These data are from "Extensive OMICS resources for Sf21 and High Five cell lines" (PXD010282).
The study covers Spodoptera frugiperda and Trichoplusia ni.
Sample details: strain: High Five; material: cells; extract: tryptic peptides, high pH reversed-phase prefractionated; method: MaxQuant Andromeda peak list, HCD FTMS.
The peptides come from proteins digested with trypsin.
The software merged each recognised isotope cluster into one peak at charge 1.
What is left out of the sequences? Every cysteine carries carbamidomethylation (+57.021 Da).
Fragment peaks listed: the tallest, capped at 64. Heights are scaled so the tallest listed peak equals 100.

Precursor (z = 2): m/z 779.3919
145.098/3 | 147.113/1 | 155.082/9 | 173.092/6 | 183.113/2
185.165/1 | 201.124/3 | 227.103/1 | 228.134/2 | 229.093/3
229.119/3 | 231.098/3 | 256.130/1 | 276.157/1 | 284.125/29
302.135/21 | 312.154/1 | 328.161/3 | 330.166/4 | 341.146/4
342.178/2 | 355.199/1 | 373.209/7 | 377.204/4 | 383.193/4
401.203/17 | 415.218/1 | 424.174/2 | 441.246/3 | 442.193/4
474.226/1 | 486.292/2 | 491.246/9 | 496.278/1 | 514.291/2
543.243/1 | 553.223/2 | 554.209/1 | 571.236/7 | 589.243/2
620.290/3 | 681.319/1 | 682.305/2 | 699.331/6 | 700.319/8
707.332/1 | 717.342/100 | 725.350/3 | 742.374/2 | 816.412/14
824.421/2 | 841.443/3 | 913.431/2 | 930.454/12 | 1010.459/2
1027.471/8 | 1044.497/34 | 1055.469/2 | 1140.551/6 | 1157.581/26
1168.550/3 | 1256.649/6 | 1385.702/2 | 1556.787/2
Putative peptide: ATEVINNVPENTEK
Match confidence: 99%
Calculated monoisotopic mass: 1556.7682 Da | Precursor error: +0.7 ppm | Matched intensity: 93% | Cleavages seen: 12 of 13 | Order not fixed by the main ion series: A1-T2
Fragment ions:
- 147.11: y1
- 276.16: y2
- 377.20: y3
- 491.25: y4
- 620.29: y5
- 717.34: y6
- 816.41: y7
- 930.45: y8
- 1044.50: y9
- 1157.58: y10
- 1256.65: y11
- 1385.70: y12
- 173.09: b2
- 302.14: b3
- 401.20: b4
- 514.29: b5
- 742.37: b7
- 841.44: b8
- 699.33: y6-H2O
- 700.32: y6-NH3
- 913.43: y8-NH3
- 1027.47: y9-NH3
- 1140.55: y10-NH3
- 155.08: b2-H2O
- 284.13: b3-H2O
- 383.19: b4-H2O
- 496.28: b5-H2O
- 725.35: b7-NH3
- 824.42: b8-NH3
- 145.10: a2
- 373.21: a4
- 486.29: a5
- 201.12: internal EV-CO
- 227.10: internal PE
- 228.13: internal IN
- 229.09: internal NN
- 229.12: internal EV
- 231.10: internal TE
- 312.15: internal TEV-H2O
- 328.16: internal NNV
- 330.17: internal TEV
- 341.15: internal PEN
- 342.18: internal INN
- 441.25: internal VINN
- 442.19: internal PENT
- 571.24: internal PENTE